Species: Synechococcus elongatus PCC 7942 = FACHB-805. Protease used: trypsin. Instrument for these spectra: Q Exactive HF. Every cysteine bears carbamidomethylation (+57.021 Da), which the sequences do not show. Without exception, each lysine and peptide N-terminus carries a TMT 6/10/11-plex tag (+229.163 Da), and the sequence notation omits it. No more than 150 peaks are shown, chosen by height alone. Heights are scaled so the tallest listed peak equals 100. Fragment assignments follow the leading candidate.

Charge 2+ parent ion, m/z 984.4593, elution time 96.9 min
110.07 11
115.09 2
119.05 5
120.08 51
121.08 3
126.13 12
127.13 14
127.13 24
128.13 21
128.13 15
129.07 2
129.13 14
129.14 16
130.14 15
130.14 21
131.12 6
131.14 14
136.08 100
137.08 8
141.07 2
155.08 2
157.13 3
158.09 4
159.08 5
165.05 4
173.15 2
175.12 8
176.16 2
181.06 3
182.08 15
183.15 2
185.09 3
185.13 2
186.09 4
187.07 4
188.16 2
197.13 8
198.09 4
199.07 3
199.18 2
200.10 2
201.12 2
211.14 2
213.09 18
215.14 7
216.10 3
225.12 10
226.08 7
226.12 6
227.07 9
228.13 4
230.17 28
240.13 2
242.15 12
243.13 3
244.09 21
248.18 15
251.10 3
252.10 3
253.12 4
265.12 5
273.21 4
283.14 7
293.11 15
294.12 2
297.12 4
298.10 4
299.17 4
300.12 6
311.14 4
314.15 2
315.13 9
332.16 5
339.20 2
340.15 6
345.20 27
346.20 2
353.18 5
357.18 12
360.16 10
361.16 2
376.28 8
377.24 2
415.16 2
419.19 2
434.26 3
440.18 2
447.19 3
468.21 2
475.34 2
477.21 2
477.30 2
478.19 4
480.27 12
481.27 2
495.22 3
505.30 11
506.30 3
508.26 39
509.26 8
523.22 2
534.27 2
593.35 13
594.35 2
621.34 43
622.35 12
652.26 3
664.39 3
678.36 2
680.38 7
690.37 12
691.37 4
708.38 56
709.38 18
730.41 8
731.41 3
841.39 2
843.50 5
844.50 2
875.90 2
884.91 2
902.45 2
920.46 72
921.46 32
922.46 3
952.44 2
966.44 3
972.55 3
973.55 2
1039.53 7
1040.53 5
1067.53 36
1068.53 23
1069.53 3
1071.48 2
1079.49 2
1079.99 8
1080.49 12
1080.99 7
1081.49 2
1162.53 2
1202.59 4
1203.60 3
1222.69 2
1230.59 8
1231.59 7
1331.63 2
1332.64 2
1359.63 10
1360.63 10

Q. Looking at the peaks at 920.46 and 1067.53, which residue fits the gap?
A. A difference of 147.07 is observed; it matches phenylalanine (F), residue mass 147.07.

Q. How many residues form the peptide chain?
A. It has 14 residues.

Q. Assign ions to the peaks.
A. 120.08 = F immonium; 121.08 = F immonium iso1; 126.13 = reporter ion; 127.13 = reporter ion; 127.13 = reporter ion; 128.13 = reporter ion; 128.13 = reporter ion; 129.13 = reporter ion; 129.14 = reporter ion; 130.14 = reporter ion; 130.14 = reporter ion; 131.14 = reporter ion; 136.08 = Y immonium; 137.08 = Y immonium iso1; 159.08 = int(DA-CO); 182.08 = y1; 185.09 = int(SP); 187.07 = int(DA); 201.12 = int(IS); 213.09 = int(PD); 215.14 = int(EL-CO); 216.10 = int(QD-CO); 225.12 = int(EL-H2O); 230.17 = intact tag; 242.15 = int(LQ); 243.13 = int(EL); 244.09 = int(QD); 253.12 = y2; 265.12 = int(YE-CO); 283.14 = int(FY-CO); 293.11 = int(YE); 294.12 = int(YE) iso1; 300.12 = int(SPD); 311.14 = int(FY); 315.13 = int(QDA); 345.20 = b1; 346.20 = b1 iso1; 357.18 = int(LQD); 360.16 = int(PDF); 361.16 = int(PDF) iso1; 440.18 = int(FYE); 447.19 = int(SPDF); 478.19 = y4-H2O; 480.27 = a2; 481.27 = a2 iso1; 508.26 = b2; 509.26 = b2 iso1; 523.22 = int(PDFY); 593.35 = a3; 594.35 = a3 iso1; 621.34 = b3; 622.35 = b3 iso1; 652.26 = int(PDFYE); 680.38 = a4; 690.37 = b4-H2O; 691.37 = b4-H2O iso1; 708.38 = b4; 709.38 = b4 iso1; 902.45 = b6-H2O; 920.46 = b6; 921.46 = b6 iso1; 922.46 = b6 iso2; 1039.53 = a7; 1040.53 = a7 iso1; 1067.53 = b7; 1068.53 = b7 iso1; 1069.53 = b7 iso2; 1202.59 = a8; 1203.60 = a8 iso1; 1230.59 = b8; 1231.59 = b8 iso1; 1331.63 = a9; 1332.64 = a9 iso1; 1359.63 = b9; 1360.63 = b9 iso1

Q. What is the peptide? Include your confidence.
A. DYISPDFYELQDAY
How sure: very high

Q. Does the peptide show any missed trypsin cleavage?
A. Zero.

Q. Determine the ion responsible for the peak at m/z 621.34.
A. Ion: b3. m/z: 621.34. Corresponds to the first 3 residues (DYI), charge 1+.

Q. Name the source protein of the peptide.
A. NAD(P)H-quinone oxidoreductase subunit J (ndhJ, Q31P07), residues 159 to 172; number of other genes with the same peptide: 1.

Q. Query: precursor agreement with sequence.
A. From the calculated m/z, 984.4592, an error of +0.1 ppm follows.